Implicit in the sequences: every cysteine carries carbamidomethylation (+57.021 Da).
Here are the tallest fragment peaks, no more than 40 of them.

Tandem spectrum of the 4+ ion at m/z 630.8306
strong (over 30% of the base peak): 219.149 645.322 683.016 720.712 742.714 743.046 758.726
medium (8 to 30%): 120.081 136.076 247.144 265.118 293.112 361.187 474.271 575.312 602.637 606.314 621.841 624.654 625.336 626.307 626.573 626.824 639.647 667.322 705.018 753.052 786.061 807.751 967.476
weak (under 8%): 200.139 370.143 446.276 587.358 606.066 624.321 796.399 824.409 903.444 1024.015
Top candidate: VFNLIQDVQGDRLYFHPTTTR [0.90]
PTMs: none
Chemical formula: C114H174N32O33
Mass error: +0.5 ppm
Matched intensity: 69%
Cleavages seen: 8 of 20
Measured neutral mass: 2519.293 Da
Residues the ladder does not order: D7-V8, Q9-H16, P17-R21
Peak assignments: 575.312 y5; 796.399 y13 2+; 903.444 y15 2+; 602.637 y15 3+; 967.476 y16 2+; 645.322 y16 3+; 1024.015 y17 2+; 683.016 y17 3+; 720.712 y18 3+; 758.726 y19 3+; 807.751 y20 3+; 606.066 y20 4+; 247.144 b2; 361.187 b3; 474.271 b4; 587.358 b5; 219.149 a2; 446.276 a4; 626.573 parent-NH3 4+; 120.081 immonium F; 136.076 immonium Y; 606.314 y20 4+ isotope; 626.824 parent-NH3 4+ isotope

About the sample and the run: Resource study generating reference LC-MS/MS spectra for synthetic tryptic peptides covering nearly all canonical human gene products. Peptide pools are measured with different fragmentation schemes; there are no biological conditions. Experimental condition: run type: standard. Fragmentation mode: HCD. No biological sample was used; the peptides were synthesised.